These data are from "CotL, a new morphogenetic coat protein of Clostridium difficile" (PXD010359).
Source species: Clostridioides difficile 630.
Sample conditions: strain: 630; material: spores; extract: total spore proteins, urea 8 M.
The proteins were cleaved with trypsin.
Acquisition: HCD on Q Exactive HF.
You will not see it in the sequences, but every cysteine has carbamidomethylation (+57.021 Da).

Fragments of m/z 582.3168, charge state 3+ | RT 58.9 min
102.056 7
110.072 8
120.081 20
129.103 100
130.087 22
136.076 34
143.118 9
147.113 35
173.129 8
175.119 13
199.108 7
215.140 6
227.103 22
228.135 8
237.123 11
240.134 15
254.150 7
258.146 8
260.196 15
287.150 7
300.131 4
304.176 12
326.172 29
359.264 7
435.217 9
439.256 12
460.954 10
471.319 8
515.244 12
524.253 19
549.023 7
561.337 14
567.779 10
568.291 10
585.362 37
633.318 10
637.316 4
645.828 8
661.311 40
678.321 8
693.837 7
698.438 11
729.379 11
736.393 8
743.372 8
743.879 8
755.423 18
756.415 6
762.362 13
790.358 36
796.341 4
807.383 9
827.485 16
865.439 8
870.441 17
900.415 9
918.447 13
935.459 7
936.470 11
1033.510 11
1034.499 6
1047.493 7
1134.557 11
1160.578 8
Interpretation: FRMPEEKELPEVIK [near certain, 99%]
Formula: C79H129N19O23S; Cleavages seen: 10 of 13; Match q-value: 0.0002; Protein match: Pyridoxal phosphate-dependent transferase (CD630_25020, Q182I8); Protein positions: 345-358; Organism: Clostridioides difficile; Neutral mass: 1743.929 Da
Interpreted peaks: 129.10: y1-H2O; 661.31: b5; 585.36: y5; 790.36: b6; 147.11: y1; 326.17: internal-PEV; 130.09: y1-NH3; 120.08: imm F; 524.25: b8++; 827.49: y7; 260.20: y2; 762.36: a6; 918.45: b7; 515.24: b4-NH3; 304.18: b2; 439.26: internal-LPEV; 698.44: y6; 633.32: a5; 435.22: b3; 743.88: b12++ isotope; 743.37: b12++; 1160.58: b9; 287.15: b2-NH3; 693.84: b11++; 102.06: imm E; 359.26: y3; 1047.49: b8